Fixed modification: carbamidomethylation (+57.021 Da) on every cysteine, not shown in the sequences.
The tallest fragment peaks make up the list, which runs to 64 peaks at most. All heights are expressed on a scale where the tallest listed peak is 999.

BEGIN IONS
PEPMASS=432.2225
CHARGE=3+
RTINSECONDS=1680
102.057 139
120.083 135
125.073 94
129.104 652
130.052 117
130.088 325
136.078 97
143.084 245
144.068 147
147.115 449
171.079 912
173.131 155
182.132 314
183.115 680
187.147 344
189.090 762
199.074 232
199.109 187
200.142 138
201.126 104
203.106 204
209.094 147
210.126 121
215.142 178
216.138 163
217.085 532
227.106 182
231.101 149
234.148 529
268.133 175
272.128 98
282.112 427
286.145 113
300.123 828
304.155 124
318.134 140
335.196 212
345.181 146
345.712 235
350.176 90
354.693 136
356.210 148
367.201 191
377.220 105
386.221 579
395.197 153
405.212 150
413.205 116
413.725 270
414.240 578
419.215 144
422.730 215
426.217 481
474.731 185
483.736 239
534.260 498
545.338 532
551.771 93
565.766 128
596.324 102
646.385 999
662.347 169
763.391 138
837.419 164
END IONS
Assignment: QVTEEERFEK (90%)
Modified residues: none
Share of listed intensity explained: 22%
Bond coverage: 5 of 9
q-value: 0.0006
Assignments:
147.115 y1
354.693 y5++
837.419 y6
419.215 y6++
483.736 y7++
534.260 y8++
129.104 y1-H2O
130.088 y1-NH3
474.731 y7-H2O++
210.126 b2-H2O
565.766 b9-H2O++
200.142 a2
426.217 prec-H2O+++
102.057 Imm-E
120.083 Imm-F

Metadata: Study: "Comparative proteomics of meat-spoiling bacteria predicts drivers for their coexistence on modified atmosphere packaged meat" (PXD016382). Recorded for this sample: material: bacterial cells; medium: meat simulation medium; time: exponential growth phase. Proteins were subjected to digestion with trypsin. The spectra come from Q Exactive HF-X, and fragmentation was by HCD.